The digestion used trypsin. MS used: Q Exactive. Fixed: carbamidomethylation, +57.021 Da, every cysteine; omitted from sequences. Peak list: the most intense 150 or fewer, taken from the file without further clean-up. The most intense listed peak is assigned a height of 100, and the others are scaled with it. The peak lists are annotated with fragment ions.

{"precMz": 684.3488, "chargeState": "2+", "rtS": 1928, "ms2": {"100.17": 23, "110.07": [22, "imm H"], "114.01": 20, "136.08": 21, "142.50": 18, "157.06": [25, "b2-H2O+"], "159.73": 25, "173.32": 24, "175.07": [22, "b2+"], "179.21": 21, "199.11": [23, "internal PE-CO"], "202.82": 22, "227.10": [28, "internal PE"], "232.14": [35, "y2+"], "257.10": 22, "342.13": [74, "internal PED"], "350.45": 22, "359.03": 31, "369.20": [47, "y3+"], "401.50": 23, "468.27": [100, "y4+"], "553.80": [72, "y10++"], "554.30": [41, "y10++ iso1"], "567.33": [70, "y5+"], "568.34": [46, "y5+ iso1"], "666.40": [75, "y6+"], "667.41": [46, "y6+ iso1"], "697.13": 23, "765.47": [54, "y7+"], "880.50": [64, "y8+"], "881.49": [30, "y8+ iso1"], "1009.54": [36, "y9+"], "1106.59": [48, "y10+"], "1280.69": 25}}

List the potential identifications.
SSSPEDVVVVHGR
ID confidence: firm, 99%

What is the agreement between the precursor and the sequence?
Compared with the calculated m/z (684.3493), the error amounts to -0.8 ppm.